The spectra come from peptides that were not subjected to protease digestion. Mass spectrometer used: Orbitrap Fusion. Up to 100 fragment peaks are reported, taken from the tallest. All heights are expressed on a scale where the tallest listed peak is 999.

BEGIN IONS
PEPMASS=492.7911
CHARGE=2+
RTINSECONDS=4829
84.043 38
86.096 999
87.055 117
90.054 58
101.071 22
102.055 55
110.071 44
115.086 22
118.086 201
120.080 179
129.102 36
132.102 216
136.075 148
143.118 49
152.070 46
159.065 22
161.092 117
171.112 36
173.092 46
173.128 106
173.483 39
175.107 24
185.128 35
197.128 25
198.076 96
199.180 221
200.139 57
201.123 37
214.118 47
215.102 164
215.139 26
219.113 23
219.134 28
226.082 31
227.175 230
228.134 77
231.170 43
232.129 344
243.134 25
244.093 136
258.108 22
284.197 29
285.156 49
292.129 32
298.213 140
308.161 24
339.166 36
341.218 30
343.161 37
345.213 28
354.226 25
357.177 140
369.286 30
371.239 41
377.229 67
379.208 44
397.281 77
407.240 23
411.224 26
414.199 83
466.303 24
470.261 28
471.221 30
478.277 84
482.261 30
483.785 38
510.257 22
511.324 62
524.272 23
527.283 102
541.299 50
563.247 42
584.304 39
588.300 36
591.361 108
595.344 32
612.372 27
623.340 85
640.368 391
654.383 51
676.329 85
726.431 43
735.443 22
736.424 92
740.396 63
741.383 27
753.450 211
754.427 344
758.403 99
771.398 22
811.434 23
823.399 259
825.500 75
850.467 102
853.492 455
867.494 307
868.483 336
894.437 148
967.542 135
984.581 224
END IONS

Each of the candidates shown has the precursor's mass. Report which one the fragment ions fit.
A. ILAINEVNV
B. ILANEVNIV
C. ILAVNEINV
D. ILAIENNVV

Chosen: C (ILAVNEINV). b and y ions that find a matching peak: 8 for A, 9 for B, 12 for C and 6 for D.

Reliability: near certain
Fragment matches: 84.04 (E-H2O immonium) | 86.10 (L/I immonium) | 87.06 (N immonium) | 102.06 (E immonium) | 118.09 (y1) | 143.12 (int. AV-CO) | 171.11 (int. AV) | 185.13 (int. LA) | 199.18 (a2) | 200.14 (int. IN-CO) | 214.12 (y2-H2O) | 215.10 (y2-NH3) | 215.14 (int. EI-CO) | 226.08 (int. NE-H2O) | 227.18 (b2) | 228.13 (int. IN) | 232.13 (y2) | 243.13 (int. EI) | 244.09 (int. NE) | 284.20 (int. LAV) | 285.16 (int. AVN) | 298.21 (b3) | 339.17 (int. NEI-H2O) | 343.16 (int. VNE) | 345.21 (y3) | 357.18 (int. NEI) | 369.29 (a4) | 397.28 (b4) | 414.20 (int. AVNE) | 471.22 (int. NEIN) | 483.79 (prec-H2O 2+) | 511.32 (b5) | 588.30 (y5) | 612.37 (a6) | 623.34 (b6-NH3) | 640.37 (b6) | 735.44 (b7-H2O) | 736.42 (b7-NH3) | 740.40 (y7-H2O) | 741.38 (y7-NH3) | 753.45 (b7) | 758.40 (y7) | 850.47 (b8-NH3) | 867.49 (b8)